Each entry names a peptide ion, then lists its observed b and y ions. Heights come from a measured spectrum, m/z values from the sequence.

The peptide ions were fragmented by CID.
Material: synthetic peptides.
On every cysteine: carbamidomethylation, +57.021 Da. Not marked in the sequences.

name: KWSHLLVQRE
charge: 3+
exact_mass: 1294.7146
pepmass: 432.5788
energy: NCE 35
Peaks
Masse 148.060 Int. 0.02 <y1>,
Masse 158.094 Int. 0.01 <b2^2>,
Masse 216.614 Int. 0.01 <y3^2>,
Masse 266.148 Int. 0.03 <y4^2>,
Masse 270.140 Int. 0.09 <b4^2>,
Masse 304.162 Int. 0.08 <y2>,
Masse 315.182 Int. 0.01 <b2>,
Masse 322.690 Int. 0.07 <y5^2>,
Masse 326.682 Int. 0.21 <b5^2>,
Masse 379.232 Int. 0.09 <y6^2>,
Masse 383.224 Int. 0.40 <b6^2>,
Masse 402.214 Int. 0.01 <b3>,
Masse 432.220 Int. 0.01 <y3>,
Masse 447.761 Int. 0.15 <y7^2>,
Masse 491.277 Int. 0.12 <y8^2>,
Masse 496.787 Int. 0.03 <b8^2>,
Masse 531.289 Int. 1.00 <y4>,
Masse 539.273 Int. 0.47 <b4>,
Masse 574.838 Int. 0.09 <b9^2>,
Masse 584.317 Int. 0.58 <y9^2>,
Masse 644.373 Int. 0.65 <y5>,
Masse 652.357 Int. 0.13 <b5>,
Masse 757.457 Int. 0.08 <y6>,
Masse 765.441 Int. 0.02 <b6>,
Masse 864.509 Int. 0.01 <b7>,
Masse 894.516 Int. 0.01 <y7>,
Masse 981.548 Int. 0.01 <y8>

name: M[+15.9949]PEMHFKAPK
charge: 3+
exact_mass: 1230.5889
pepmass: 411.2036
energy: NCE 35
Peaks
Masse 147.113 Int. 0.04 <y1>,
Masse 158.105 Int. 0.01 <y3^2>,
Masse 222.152 Int. 0.01 <y4^2>,
Masse 244.166 Int. 0.17 <y2>,
Masse 245.095 Int. 0.06 <b2>,
Masse 295.687 Int. 0.10 <y5^2>,
Masse 315.203 Int. 0.08 <y3>,
Masse 321.622 Int. 0.06 <b5^2>,
Masse 364.216 Int. 0.04 <y6^2>,
Masse 374.138 Int. 0.13 <b3>,
Masse 395.157 Int. 0.07 <b6^2>,
Masse 429.736 Int. 0.13 <y7^2>,
Masse 443.298 Int. 0.03 <y4>,
Masse 459.204 Int. 0.04 <b7^2>,
Masse 494.258 Int. 0.14 <y8^2>,
Masse 494.723 Int. 0.16 <b8^2>,
Masse 505.179 Int. 0.04 <b4>,
Masse 542.784 Int. 1.00 <y9^2>,
Masse 543.249 Int. 1.00 <b9^2>,
Masse 590.366 Int. 0.04 <y5>,
Masse 642.237 Int. 0.03 <b5>,
Masse 727.425 Int. 0.01 <y6>,
Masse 789.306 Int. 0.01 <b6>,
Masse 858.465 Int. 0.01 <y7>,
Masse 917.401 Int. 0.01 <b7>,
Masse 988.438 Int. 0.01 <b8>

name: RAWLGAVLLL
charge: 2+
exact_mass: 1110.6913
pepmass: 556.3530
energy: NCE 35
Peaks
Masse 228.146 Int. 0.01 <b2>,
Masse 245.186 Int. 0.07 <y2>,
Masse 328.187 Int. 0.01 <b6^2>,
Masse 358.270 Int. 0.04 <y3>,
Masse 377.722 Int. 0.01 <b7^2>,
Masse 414.225 Int. 0.01 <b3>,
Masse 434.264 Int. 0.36 <b8^2>,
Masse 457.338 Int. 0.02 <y4>,
Masse 490.806 Int. 1.00 <b9^2>,
Masse 527.309 Int. 0.02 <b4>,
Masse 528.376 Int. 0.02 <y5>,
Masse 584.330 Int. 0.01 <b5>,
Masse 585.397 Int. 0.01 <y6>,
Masse 655.367 Int. 0.03 <b6>,
Masse 698.481 Int. 0.01 <y7>,
Masse 754.436 Int. 0.11 <b7>,
Masse 867.520 Int. 0.23 <b8>,
Masse 884.560 Int. 0.01 <y8>,
Masse 980.604 Int. 0.03 <b9>

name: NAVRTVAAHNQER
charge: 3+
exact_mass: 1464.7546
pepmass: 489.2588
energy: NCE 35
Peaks
Masse 175.119 Int. 0.11 <y1>,
Masse 186.087 Int. 0.04 <b2>,
Masse 221.132 Int. 0.01 <b4^2>,
Masse 271.656 Int. 0.01 <b5^2>,
Masse 273.635 Int. 0.01 <y4^2>,
Masse 285.156 Int. 0.03 <b3>,
Masse 304.162 Int. 0.04 <y2>,
Masse 321.190 Int. 0.02 <b6^2>,
Masse 342.165 Int. 0.51 <y5^2>,
Masse 356.709 Int. 0.04 <b7^2>,
Masse 377.683 Int. 0.17 <y6^2>,
Masse 392.227 Int. 0.02 <b8^2>,
Masse 413.202 Int. 0.09 <y7^2>,
Masse 432.220 Int. 0.21 <y3>,
Masse 441.257 Int. 0.02 <b4>,
Masse 460.757 Int. 0.25 <b9^2>,
Masse 462.736 Int. 0.05 <y8^2>,
Masse 513.260 Int. 0.04 <y9^2>,
Masse 517.778 Int. 0.22 <b10^2>,
Masse 542.305 Int. 0.05 <b5>,
Masse 546.263 Int. 1.00 <y4>,
Masse 581.807 Int. 0.09 <b11^2>,
Masse 591.310 Int. 0.13 <y10^2>,
Masse 640.845 Int. 0.69 <y11^2>,
Masse 641.373 Int. 0.69 <b6>,
Masse 646.329 Int. 0.20 <b12^2>,
Masse 676.363 Int. 0.17 <y12^2>,
Masse 683.322 Int. 0.29 <y5>,
Masse 712.410 Int. 0.23 <b7>,
Masse 754.359 Int. 0.10 <y6>,
Masse 783.447 Int. 0.70 <b8>,
Masse 825.396 Int. 0.08 <y7>,
Masse 920.506 Int. 0.02 <b9>,
Masse 924.465 Int. 0.01 <y8>,
Masse 1025.512 Int. 0.01 <y9>,
Masse 1034.549 Int. 0.01 <b10>

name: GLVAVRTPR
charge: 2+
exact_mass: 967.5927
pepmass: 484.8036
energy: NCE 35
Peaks
Masse 171.113 Int. 0.43 <b2>,
Masse 175.119 Int. 0.31 <y1>,
Masse 265.164 Int. 0.04 <y4^2>,
Masse 270.181 Int. 0.68 <b3>,
Masse 272.172 Int. 0.37 <y2>,
Masse 314.698 Int. 0.09 <y5^2>,
Masse 341.218 Int. 0.53 <b4>,
Masse 349.221 Int. 0.01 <b7^2>,
Masse 350.217 Int. 0.23 <y6^2>,
Masse 373.219 Int. 0.54 <y3>,
Masse 399.751 Int. 0.53 <y7^2>,
Masse 440.287 Int. 0.15 <b5>,
Masse 456.293 Int. 1.00 <y8^2>,
Masse 529.320 Int. 0.17 <y4>,
Masse 596.388 Int. 0.52 <b6>,
Masse 628.389 Int. 0.16 <y5>,
Masse 697.436 Int. 0.35 <b7>,
Masse 699.426 Int. 0.27 <y6>,
Masse 794.488 Int. 0.14 <b8>,
Masse 798.494 Int. 0.09 <y7>,
Masse 911.578 Int. 0.01 <y8>

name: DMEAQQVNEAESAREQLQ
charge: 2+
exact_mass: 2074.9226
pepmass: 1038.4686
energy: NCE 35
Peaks
Masse 376.117 Int. 0.02 <b3>,
Masse 388.219 Int. 0.02 <y3>,
Masse 447.154 Int. 0.04 <b4>,
Masse 516.259 Int. 0.01 <y9^2>,
Masse 517.262 Int. 0.03 <y4>,
Masse 575.213 Int. 0.04 <b5>,
Masse 673.363 Int. 0.47 <y5>,
Masse 687.336 Int. 0.02 <y12^2>,
Masse 703.272 Int. 0.08 <b6>,
Masse 744.400 Int. 0.17 <y6>,
Masse 751.366 Int. 0.01 <y13^2>,
Masse 780.341 Int. 0.01 <b14^2>,
Masse 802.340 Int. 0.26 <b7>,
Masse 831.432 Int. 0.59 <y7>,
Masse 844.863 Int. 0.03 <b15^2>,
Masse 850.914 Int. 0.07 <y15^2>,
Masse 908.892 Int. 0.24 <b16^2>,
Masse 916.383 Int. 0.10 <b8>,
Masse 960.474 Int. 0.28 <y8>,
Masse 965.434 Int. 1.00 <b17^2>,
Masse 980.955 Int. 0.02 <y17^2>,
Masse 1031.512 Int. 0.03 <y9>,
Masse 1045.426 Int. 0.11 <b9>,
Masse 1116.463 Int. 0.14 <b10>,
Masse 1160.554 Int. 0.14 <y10>,
Masse 1245.505 Int. 0.23 <b11>,
Masse 1274.597 Int. 0.54 <y11>,
Masse 1332.537 Int. 0.06 <b12>,
Masse 1373.666 Int. 0.19 <y12>,
Masse 1403.574 Int. 0.15 <b13>,
Masse 1501.724 Int. 0.14 <y13>,
Masse 1559.675 Int. 0.14 <b14>,
Masse 1629.783 Int. 0.02 <y14>,
Masse 1688.718 Int. 0.06 <b15>,
Masse 1700.820 Int. 0.01 <y15>,
Masse 1816.777 Int. 0.10 <b16>,
Masse 1829.862 Int. 0.01 <y16>,
Masse 1929.861 Int. 0.02 <b17>,
Masse 1960.903 Int. 0.01 <y17>

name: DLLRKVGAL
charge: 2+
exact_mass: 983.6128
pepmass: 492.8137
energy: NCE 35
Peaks
Masse 203.139 Int. 0.04 <y2>,
Masse 229.118 Int. 0.10 <b2>,
Masse 244.166 Int. 0.01 <y5^2>,
Masse 260.160 Int. 0.04 <y3>,
Masse 313.703 Int. 0.01 <b5^2>,
Masse 322.216 Int. 0.02 <y6^2>,
Masse 342.202 Int. 0.02 <b3>,
Masse 359.229 Int. 0.02 <y4>,
Masse 363.237 Int. 0.11 <b6^2>,
Masse 378.758 Int. 0.22 <y7^2>,
Masse 391.748 Int. 0.05 <b7^2>,
Masse 427.266 Int. 0.26 <b8^2>,
Masse 435.300 Int. 1.00 <y8^2>,
Masse 487.324 Int. 0.05 <y5>,
Masse 498.303 Int. 0.03 <b4>,
Masse 626.398 Int. 0.19 <b5>,
Masse 643.425 Int. 0.08 <y6>,
Masse 725.467 Int. 0.15 <b6>,
Masse 756.509 Int. 0.07 <y7>,
Masse 782.488 Int. 0.05 <b7>,
Masse 853.525 Int. 0.03 <b8>

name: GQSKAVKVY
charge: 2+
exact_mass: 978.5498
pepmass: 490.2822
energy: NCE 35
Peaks
Masse 182.081 Int. 0.33 <y1>,
Masse 186.087 Int. 0.15 <b2>,
Masse 201.111 Int. 0.02 <b4^2>,
Masse 273.119 Int. 0.06 <b3>,
Masse 281.150 Int. 0.30 <y2>,
Masse 286.164 Int. 0.01 <b6^2>,
Masse 290.179 Int. 0.01 <y5^2>,
Masse 350.211 Int. 0.09 <b7^2>,
Masse 354.226 Int. 0.02 <y6^2>,
Masse 397.742 Int. 0.32 <y7^2>,
Masse 399.745 Int. 1.00 <b8^2>,
Masse 401.214 Int. 0.03 <b4>,
Masse 409.245 Int. 0.25 <y3>,
Masse 461.771 Int. 0.02 <y8^2>,
Masse 472.251 Int. 0.48 <b5>,
Masse 508.313 Int. 0.09 <y4>,
Masse 571.320 Int. 0.39 <b6>,
Masse 579.350 Int. 0.24 <y5>,
Masse 699.415 Int. 0.40 <b7>,
Masse 707.445 Int. 0.12 <y6>,
Masse 794.477 Int. 0.26 <y7>,
Masse 798.483 Int. 0.23 <b8>

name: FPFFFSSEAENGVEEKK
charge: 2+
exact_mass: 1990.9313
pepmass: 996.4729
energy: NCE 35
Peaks
Masse 392.197 Int. 0.31 <b3>,
Masse 404.250 Int. 0.13 <y3>,
Masse 502.256 Int. 0.01 <y9^2>,
Masse 533.293 Int. 0.24 <y4>,
Masse 539.265 Int. 0.31 <b4>,
Masse 610.294 Int. 0.04 <y11^2>,
Masse 632.361 Int. 0.06 <y5>,
Masse 653.810 Int. 0.08 <y12^2>,
Masse 686.334 Int. 0.22 <b5>,
Masse 689.383 Int. 0.22 <y6>,
Masse 727.344 Int. 0.18 <y13^2>,
Masse 773.366 Int. 0.06 <b6>,
Masse 800.878 Int. 0.40 <y14^2>,
Masse 803.426 Int. 0.51 <y7>,
Masse 874.412 Int. 0.60 <y15^2>,
Masse 922.939 Int. 0.74 <y16^2>,
Masse 923.420 Int. 0.74 <b16^2>,
Masse 932.468 Int. 0.86 <y8>,
Masse 1003.505 Int. 0.28 <y9>,
Masse 1060.477 Int. 0.12 <b9>,
Masse 1132.548 Int. 0.33 <y10>,
Masse 1189.520 Int. 0.19 <b10>,
Masse 1219.580 Int. 0.60 <y11>,
Masse 1303.563 Int. 0.08 <b11>,
Masse 1306.612 Int. 1.00 <y12>,
Masse 1360.584 Int. 0.08 <b12>,
Masse 1453.681 Int. 0.92 <y13>,
Masse 1459.653 Int. 0.14 <b13>,
Masse 1588.695 Int. 0.13 <b14>,
Masse 1600.749 Int. 0.34 <y14>,
Masse 1717.738 Int. 0.19 <b15>,
Masse 1747.817 Int. 0.22 <y15>,
Masse 1844.870 Int. 0.02 <y16>,
Masse 1845.833 Int. 0.08 <b16>

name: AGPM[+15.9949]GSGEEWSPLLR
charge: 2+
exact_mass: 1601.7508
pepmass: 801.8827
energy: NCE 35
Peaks
Masse 226.119 Int. 0.01 <b3>,
Masse 288.203 Int. 0.02 <y2>,
Masse 373.154 Int. 0.04 <b4>,
Masse 401.287 Int. 0.01 <y3>,
Masse 430.175 Int. 0.02 <b5>,
Masse 498.340 Int. 0.36 <y4>,
Masse 517.208 Int. 0.03 <b6>,
Masse 543.783 Int. 0.01 <y9^2>,
Masse 574.229 Int. 0.01 <b7>,
Masse 585.372 Int. 0.35 <y5>,
Masse 587.299 Int. 0.01 <y10^2>,
Masse 615.809 Int. 0.01 <y11^2>,
Masse 689.327 Int. 0.01 <y12^2>,
Masse 703.272 Int. 0.04 <b8>,
Masse 737.853 Int. 1.00 <y13^2>,
Masse 766.364 Int. 0.09 <y14^2>,
Masse 771.451 Int. 0.23 <y6>,
Masse 832.314 Int. 0.06 <b9>,
Masse 900.494 Int. 0.17 <y7>,
Masse 1018.393 Int. 0.14 <b10>,
Masse 1029.536 Int. 0.07 <y8>,
Masse 1086.558 Int. 0.24 <y9>,
Masse 1105.426 Int. 0.15 <b11>,
Masse 1173.590 Int. 0.10 <y10>,
Masse 1202.478 Int. 0.01 <b12>,
Masse 1230.611 Int. 0.18 <y11>,
Masse 1315.562 Int. 0.02 <b13>,
Masse 1377.647 Int. 0.01 <y12>,
Masse 1428.646 Int. 0.07 <b14>,
Masse 1474.699 Int. 0.01 <y13>